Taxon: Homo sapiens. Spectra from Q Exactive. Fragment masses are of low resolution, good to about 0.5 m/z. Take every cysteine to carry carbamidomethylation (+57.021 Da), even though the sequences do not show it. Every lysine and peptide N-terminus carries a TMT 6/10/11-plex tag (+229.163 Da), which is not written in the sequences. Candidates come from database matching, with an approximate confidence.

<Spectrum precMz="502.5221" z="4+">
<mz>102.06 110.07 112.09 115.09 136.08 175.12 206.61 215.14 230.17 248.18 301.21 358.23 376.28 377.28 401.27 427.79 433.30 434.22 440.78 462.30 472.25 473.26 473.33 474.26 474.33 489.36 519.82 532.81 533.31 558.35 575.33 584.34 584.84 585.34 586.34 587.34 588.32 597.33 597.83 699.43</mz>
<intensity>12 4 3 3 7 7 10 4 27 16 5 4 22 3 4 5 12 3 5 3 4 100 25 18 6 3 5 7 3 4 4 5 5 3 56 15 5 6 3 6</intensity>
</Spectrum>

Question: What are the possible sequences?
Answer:
  TAALVEEVY[+79.9663]FAQK [secure, 99%]

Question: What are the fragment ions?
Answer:
ion	m/z
y1-H2O	358.23
y1	376.28
y1 M+1	377.28
b7²⁺	472.25
b3	473.26
y6²⁺	532.81
y3	575.33
b4	586.34
b4 M+1	587.34
y7²⁺	597.33